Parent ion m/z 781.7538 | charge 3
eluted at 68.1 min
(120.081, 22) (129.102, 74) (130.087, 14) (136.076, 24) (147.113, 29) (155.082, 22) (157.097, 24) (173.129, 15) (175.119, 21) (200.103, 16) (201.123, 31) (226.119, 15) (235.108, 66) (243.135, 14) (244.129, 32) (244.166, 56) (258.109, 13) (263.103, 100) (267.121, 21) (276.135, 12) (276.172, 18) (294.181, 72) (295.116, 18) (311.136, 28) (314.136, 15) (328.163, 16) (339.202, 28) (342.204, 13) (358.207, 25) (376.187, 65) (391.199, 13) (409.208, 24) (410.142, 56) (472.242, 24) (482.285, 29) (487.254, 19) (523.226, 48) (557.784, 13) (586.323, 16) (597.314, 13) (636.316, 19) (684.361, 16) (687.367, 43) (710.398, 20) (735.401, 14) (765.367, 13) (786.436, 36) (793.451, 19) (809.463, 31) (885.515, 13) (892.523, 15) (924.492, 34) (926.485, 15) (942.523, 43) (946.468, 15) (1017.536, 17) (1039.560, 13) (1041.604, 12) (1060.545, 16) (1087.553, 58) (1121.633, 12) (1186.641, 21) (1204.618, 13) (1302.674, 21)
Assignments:
ion	m/z
immonium F	120.081
a1+	129.102
y1-NH3+	130.087
y1+	147.113
b1+	157.097
b2-H2O+	226.119
b2+	244.129
y2+	244.166
internal PSE	314.136
b3-H2O+	339.202
internal IEV	342.204
y3+	358.207
internal IDF	376.187
internal DFK	391.199
b4+	472.242
y4+	487.254
y5+	586.323
y6+	687.367
y7+	786.436
y8+	885.515
y9+	942.523
y10+	1041.604
b9+	1060.545
b11+	1302.674
Peptide candidates:
1. (+43.01)-LSIDFKPSEIEVGVVTVENPK (prob. 0.99)
Elemental formula: C105H171N25O35; Calculated monoisotopic mass: 2342.2369 Da; Explained intensity: 39%; Bond coverage: 14 of 20; Source protein: Proteasome subunit alpha type-6 (PSMA6, P60900); Species: Homo sapiens; Observed mass: 2342.240 Da; Order not shown by the fragments: I3-D4, F5-E9, I10-E11

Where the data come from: Taxon: Homo sapiens. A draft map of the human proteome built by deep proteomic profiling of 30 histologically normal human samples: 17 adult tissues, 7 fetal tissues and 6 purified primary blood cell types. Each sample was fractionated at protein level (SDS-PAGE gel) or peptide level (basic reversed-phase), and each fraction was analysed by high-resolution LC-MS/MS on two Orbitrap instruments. Sample details: clinical group: histologically normal; time: adult; material: monocytes; extract: basic reversed-phase peptide fractionation; method: basic reversed-phase fractionation, LTQ Orbitrap Elite; fraction: 24. The fragments were produced by HCD.